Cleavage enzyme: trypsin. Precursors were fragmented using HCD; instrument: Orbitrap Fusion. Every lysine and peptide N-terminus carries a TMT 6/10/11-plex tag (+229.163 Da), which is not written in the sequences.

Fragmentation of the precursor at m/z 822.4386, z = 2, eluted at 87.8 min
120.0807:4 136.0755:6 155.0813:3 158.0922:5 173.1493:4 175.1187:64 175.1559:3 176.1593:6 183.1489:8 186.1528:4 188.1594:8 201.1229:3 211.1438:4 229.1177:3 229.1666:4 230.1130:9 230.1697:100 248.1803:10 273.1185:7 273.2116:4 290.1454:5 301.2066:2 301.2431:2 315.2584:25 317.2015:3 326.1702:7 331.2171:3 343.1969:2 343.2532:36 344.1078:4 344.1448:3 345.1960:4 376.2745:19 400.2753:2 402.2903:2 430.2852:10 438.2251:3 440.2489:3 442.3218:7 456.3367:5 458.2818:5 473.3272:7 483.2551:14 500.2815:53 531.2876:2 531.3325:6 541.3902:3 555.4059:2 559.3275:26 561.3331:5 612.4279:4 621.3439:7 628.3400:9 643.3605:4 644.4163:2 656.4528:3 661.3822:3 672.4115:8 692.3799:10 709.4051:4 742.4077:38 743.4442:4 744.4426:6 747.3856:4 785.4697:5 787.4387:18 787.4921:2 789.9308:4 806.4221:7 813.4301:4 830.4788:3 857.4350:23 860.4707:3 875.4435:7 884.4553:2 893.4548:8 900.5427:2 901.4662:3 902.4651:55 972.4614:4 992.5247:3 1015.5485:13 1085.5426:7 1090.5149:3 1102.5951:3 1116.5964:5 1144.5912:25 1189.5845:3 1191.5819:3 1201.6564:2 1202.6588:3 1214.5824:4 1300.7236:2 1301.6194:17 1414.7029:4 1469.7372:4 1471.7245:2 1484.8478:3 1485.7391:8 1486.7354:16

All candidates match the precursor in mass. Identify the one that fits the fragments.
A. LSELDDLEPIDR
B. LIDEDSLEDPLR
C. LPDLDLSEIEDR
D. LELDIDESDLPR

Option A. How many b and y ions match? 17 for A, 10 for B, 5 for C and 6 for D.

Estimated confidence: confident, 99%
Fragment assignments:
158.0922  y1-NH3
175.1187  y1
183.1489  int PI-CO
201.1229  int LD-CO
211.1438  int PI
229.1177  int LD
230.1697  tag ion
273.1185  y2-NH3
290.1454  y2
315.2584  a1
326.1702  int PID
343.2532  b1
344.1448  int LDD
402.2903  a2
430.2852  b2
483.2551  y4-NH3
500.2815  y4
531.3325  a3
559.3275  b3
644.4163  a4
672.4115  b4
742.4077  y6
787.4387  b5
813.4301  precursor-H2O++
857.4350  y7
884.4553  b6-H2O
902.4651  b6
972.4614  y8
1015.5485  b7
1085.5426  y9
1116.5964  a8
1144.5912  b8
1214.5824  y10
1301.6194  y11